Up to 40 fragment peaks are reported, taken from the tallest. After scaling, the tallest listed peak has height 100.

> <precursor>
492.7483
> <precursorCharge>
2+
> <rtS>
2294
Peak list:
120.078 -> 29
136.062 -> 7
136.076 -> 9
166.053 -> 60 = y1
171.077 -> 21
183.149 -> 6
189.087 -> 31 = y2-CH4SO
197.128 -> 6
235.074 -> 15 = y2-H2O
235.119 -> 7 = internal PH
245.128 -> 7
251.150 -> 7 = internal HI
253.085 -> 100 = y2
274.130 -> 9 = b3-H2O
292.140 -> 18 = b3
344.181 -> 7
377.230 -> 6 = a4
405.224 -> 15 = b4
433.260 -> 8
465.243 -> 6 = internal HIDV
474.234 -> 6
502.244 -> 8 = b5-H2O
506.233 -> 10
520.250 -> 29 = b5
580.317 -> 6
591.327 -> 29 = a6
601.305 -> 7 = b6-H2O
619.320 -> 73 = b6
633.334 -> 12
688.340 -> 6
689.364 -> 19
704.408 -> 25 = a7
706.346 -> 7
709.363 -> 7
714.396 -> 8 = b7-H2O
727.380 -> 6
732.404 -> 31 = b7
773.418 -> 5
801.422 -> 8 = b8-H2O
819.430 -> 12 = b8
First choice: GPHIDVISM(+15.99) - 99%
Formula: C42H69N11O14S
Precursor error: +7.5 ppm
Share of listed intensity explained: 73%
Bond coverage: 6 of 8
From protein: Nicotinate-nucleotide pyrophosphorylase [carboxylating] (QPRT, Q15274)
Location: 261-269
Protein's organism: Homo sapiens
Precursor neutral mass: 983.482 Da
Residues whose order the peaks leave open: G1-H3

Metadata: The specimen is from Homo sapiens. The sample: strain: C1R.B*35:01; material: B-lymphoblastoid cells; genotype: transfected with HLA-B*35:01; treatment: uninfected; extract: HLA class I peptides immunopurified with W6/32 antibody; fraction: pool 1. No protease digestion was performed before the peptides were measured. Data acquired on Q Exactive.